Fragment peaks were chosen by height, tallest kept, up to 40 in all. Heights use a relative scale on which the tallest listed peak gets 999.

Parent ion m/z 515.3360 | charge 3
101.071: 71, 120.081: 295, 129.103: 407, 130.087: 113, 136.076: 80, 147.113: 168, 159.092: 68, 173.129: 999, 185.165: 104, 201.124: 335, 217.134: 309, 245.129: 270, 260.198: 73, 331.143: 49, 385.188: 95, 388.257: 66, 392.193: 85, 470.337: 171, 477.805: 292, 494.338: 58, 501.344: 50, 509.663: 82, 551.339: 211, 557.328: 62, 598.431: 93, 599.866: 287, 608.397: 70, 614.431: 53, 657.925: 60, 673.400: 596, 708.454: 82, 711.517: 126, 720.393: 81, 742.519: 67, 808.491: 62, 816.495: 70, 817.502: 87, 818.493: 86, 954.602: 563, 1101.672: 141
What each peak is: 129.103 y1-H2O; 130.087 y1-NH3; 136.076 imm. Y; 147.113 y1; 260.198 y2; 470.337 y4; 494.338 y8 2+; 509.663 parent-NH3 3+; 557.328 b5; 598.431 y5; 608.397 y10 2+; 657.925 y11 2+; 708.454 y12 2+; 711.517 y6; 720.393 b6
Top candidate: KTVLDYLLKPILK
Reliability: high
Elemental formula: C75H130N16O18; Theoretical neutral mass: 1542.9749 Da; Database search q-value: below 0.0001; Source protein: Type I secretion membrane fusion protein, HlyD family (DVU_1018, Q72DB1); Residues: 408-420; Precursor neutral mass: 1542.986 Da; Residues whose order the peaks leave open: L4-D5, P10-I11
Probable second peptide in the scan: TVFPFPDKLIAGLK/3 at m/z 515.98, with 201.124 b2; 388.257 y4; 501.344 y5; 614.431 y6; 742.519 y7; 954.602 y9; 1101.672 y10

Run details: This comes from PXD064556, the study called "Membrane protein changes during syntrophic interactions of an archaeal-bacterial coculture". Species in the dataset: Nitratidesulfovibrio vulgaris str. Hildenborough and Methanococcus maripaludis S2. Experimental condition: material: whole cells; medium: CCMA medium, anaerobic, 37 °C; time: stationary phase. Peptides were generated by digestion with trypsin. Run on Orbitrap Exploris 480, fragmented with HCD.